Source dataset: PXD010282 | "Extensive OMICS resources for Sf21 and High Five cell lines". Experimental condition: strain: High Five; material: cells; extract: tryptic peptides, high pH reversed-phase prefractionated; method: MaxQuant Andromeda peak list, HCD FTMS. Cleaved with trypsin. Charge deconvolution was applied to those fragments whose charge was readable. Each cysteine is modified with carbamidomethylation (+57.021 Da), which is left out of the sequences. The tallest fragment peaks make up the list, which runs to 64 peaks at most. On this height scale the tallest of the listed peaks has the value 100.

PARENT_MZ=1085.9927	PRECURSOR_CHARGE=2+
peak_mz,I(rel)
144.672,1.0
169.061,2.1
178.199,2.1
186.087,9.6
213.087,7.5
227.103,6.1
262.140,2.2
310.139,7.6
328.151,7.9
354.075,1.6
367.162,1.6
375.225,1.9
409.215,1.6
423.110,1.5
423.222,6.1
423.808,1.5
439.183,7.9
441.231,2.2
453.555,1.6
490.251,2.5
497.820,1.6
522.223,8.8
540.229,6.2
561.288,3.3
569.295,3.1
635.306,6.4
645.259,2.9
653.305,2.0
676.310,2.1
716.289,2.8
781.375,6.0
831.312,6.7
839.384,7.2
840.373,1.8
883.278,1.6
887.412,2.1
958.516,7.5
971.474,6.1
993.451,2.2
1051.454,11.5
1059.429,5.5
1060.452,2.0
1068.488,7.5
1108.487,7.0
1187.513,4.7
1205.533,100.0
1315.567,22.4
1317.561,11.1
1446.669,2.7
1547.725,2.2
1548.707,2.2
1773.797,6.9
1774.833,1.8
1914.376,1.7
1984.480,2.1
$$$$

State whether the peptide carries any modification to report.
No modifications to list.

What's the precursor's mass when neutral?
The calculation (m/z − 1.00728) × 2 returns 2169.971 Da.

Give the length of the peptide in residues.
It has 20 residues.

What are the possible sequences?
GQPDPETIQPGPDYDADLDK, probability 99%

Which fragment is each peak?
262.140 → y2
375.225 → y3
490.251 → y4
561.288 → y5
676.310 → y6
839.384 → y7
1051.454 → y9
1108.487 → y10
1205.533 → y11
1446.669 → y13
1547.725 → y14
887.412 → y16(2+)
993.451 → y18(2+)
186.087 → b2
1187.513 → y11-18
169.061 → b2-17
1315.567 → b13-17
213.087 → int PD
227.103 → int PE
310.139 → int PDP
328.151 → int PET
367.162 → int PGPD
439.183 → int PDPE
441.231 → int PETI
540.229 → int PDPET
569.295 → int PETIQ

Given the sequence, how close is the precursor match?
Calc. m/z 1085.9924, error +0.3 ppm.

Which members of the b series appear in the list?
b2.